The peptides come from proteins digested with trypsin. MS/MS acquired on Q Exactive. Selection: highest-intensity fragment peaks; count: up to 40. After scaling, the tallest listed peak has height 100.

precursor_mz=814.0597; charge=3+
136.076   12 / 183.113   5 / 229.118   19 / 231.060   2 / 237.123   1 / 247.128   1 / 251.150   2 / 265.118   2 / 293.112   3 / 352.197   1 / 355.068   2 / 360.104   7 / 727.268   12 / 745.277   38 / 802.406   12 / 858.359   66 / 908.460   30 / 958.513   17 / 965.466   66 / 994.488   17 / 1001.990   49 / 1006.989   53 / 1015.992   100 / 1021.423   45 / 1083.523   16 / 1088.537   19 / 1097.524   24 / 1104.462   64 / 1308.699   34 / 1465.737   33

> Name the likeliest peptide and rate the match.
1) DDEFTHLYTLIVRPDNTYEV (confidence 0.99)

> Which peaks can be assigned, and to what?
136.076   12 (Imm-Y) / 183.113   5 (unknown) / 229.118   19 (y2-18) / 231.060   2 (b2) / 237.123   1 (internal YT-28) / 247.128   1 (y2) / 251.150   2 (internal HL) / 265.118   2 (internal YT) / 293.112   3 (internal YE) / 352.197   1 (internal THL) / 355.068   2 (unknown) / 360.104   7 (b3) / 727.268   12 (b6-18) / 745.277   38 (b6) / 802.406   12 (b13^2+) / 858.359   66 (b7) / 908.460   30 (unknown) / 958.513   17 (unknown) / 965.466   66 (b16^2+) / 994.488   17 (unknown) / 1001.990   49 (unknown) / 1006.989   53 (b17-18^2+) / 1015.992   100 (b17^2+) / 1021.423   45 (b8) / 1083.523   16 (unknown) / 1088.537   19 (unknown) / 1097.524   24 (b18^2+) / 1104.462   64 (b9-18) / 1308.699   34 (unknown) / 1465.737   33 (unknown)

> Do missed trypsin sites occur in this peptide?
No missed sites.

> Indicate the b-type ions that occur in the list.
b2, b3, b6, b7, b8, b13, b16, b17 and b18.